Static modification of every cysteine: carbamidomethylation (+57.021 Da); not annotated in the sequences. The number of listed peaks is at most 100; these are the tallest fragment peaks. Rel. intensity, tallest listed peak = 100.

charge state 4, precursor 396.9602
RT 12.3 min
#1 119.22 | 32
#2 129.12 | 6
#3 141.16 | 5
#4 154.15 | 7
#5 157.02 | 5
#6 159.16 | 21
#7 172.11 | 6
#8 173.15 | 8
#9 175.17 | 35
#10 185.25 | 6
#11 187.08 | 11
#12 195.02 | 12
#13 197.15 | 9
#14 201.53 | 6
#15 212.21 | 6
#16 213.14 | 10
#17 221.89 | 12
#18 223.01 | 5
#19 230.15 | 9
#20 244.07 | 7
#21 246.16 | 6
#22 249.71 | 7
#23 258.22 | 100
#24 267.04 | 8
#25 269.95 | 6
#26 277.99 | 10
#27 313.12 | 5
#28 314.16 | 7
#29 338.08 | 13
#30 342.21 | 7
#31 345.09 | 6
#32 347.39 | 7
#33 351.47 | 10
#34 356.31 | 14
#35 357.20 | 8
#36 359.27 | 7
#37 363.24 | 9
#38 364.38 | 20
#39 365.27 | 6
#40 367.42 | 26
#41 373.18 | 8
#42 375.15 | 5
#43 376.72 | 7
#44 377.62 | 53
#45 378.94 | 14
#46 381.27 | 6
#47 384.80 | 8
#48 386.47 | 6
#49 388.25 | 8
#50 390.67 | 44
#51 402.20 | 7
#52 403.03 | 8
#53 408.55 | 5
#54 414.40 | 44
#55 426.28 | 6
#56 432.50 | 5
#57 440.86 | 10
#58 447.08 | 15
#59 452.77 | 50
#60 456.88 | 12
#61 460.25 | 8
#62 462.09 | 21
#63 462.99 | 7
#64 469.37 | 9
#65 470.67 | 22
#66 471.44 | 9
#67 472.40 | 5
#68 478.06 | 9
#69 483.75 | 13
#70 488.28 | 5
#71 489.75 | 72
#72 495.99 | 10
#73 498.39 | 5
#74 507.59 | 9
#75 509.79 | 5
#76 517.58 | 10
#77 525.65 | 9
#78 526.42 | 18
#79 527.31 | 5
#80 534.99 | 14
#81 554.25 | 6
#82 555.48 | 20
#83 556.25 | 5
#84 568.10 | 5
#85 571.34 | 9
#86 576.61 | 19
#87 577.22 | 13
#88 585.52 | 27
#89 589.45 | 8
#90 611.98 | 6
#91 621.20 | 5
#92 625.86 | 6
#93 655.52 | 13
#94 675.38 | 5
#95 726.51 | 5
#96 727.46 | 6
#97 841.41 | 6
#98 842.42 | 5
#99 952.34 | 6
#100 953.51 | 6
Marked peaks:
m/z 175.17: y1 +R
m/z 402.20: y3 +AR
m/z 258.22: y4(2+) +I
m/z 727.46: y6 +PD
m/z 364.38: y6(2+)
m/z 470.67: y8(2+) +GR
m/z 534.99: y9(2+) +Q
m/z 585.52: y10(2+) +T
m/z 390.67: y10(3+)
m/z 414.40: y11(3+) +A
m/z 452.77: y12(3+) +D
m/z 230.15: b2 +TQ
m/z 345.09: b3 +D
m/z 213.14: b2-17
m/z 469.37: b9-18(2+)
Proposed sequence: TQDATQGRPDIARR 99%
Chemical formula: C63H109N25O23 | Calculated monoisotopic mass: 1583.8128 Da | Precursor error: -0.7 ppm | Matched intensity: 32% | Backbone bonds with an ion: 9 of 13 | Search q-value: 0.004 | Organism: Methylorubrum extorquens | Measured neutral mass: 1583.812 Da

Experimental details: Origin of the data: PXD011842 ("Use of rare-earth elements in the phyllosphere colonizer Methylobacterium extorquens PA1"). The sample originates from Methylorubrum extorquens PA1. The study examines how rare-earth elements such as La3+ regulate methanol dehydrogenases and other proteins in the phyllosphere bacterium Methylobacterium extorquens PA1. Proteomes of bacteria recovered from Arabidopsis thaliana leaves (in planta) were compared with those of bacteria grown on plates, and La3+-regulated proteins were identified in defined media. Cleaved with trypsin. Spectra were recorded on Orbitrap Fusion using HCD fragmentation. The fragment scans are low resolution (about ±0.5 m/z).